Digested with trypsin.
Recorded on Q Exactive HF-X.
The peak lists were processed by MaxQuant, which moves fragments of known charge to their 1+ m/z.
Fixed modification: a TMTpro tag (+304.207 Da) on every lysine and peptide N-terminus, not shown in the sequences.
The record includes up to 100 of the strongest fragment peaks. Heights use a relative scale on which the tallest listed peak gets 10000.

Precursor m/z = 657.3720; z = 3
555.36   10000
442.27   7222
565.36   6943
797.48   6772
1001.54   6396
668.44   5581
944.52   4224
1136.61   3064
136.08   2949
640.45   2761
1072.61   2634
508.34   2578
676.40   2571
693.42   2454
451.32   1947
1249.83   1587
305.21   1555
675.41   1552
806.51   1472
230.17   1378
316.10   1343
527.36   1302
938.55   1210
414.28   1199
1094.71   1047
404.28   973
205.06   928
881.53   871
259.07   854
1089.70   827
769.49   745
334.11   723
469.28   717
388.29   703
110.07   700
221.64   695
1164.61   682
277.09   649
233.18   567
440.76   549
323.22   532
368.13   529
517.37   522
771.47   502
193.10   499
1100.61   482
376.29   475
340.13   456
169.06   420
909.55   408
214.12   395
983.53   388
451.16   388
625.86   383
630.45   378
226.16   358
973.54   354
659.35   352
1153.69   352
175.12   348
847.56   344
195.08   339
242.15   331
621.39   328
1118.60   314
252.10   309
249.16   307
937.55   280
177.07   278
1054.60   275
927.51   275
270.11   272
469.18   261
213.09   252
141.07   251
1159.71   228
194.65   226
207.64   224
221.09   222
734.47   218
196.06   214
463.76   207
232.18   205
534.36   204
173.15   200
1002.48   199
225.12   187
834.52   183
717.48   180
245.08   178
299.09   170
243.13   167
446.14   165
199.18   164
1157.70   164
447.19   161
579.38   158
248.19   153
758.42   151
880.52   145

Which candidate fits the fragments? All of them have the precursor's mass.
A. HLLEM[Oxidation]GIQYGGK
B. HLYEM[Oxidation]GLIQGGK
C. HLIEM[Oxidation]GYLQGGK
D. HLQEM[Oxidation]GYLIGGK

Choice C (HLIEM[Oxidation]GYLQGGK). How many b and y ions match? 11 for A, 10 for B, 14 for C and 7 for D.

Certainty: firm
Matched peaks:
b(2): 555.36
b(1): 442.27
y(3): 565.36
b(4): 797.48
b(6): 1001.54
b(3): 668.44
b(5): 944.52
a(7): 1136.61
imm Y: 136.08
a(3): 640.45
y(2): 508.34
y(4)-NH3: 676.40
y(4): 693.42
y(1): 451.32
intact tag: 305.21
y(4)-H2O: 675.41
y(5): 806.51
internal EM[Oxidation]G-H2O: 316.10
a(2): 527.36
a(1): 414.28
internal M[Oxidation]G: 205.06
internal EM[Oxidation]-H2O: 259.07
a(4): 769.49
internal EM[Oxidation]G: 334.11
imm H: 110.07
b(1)++: 221.64
b(7): 1164.61
internal EM[Oxidation]: 277.09
internal M[Oxidation]GY: 368.13
internal GY-CO: 193.10
b(7)-CH4SO: 1100.61
b(6)-H2O: 983.53
y(1)++: 226.16
a(6): 973.54
internal LQ: 242.15
b(6)-CH4SO: 937.55
internal M[Oxidation]G-CO: 177.07
internal GY: 221.09
b(5)-H2O++: 463.76
internal IE-H2O: 225.12
internal IE: 243.13
internal IEM[Oxidation]G: 447.19
b(5)-CH4SO: 880.52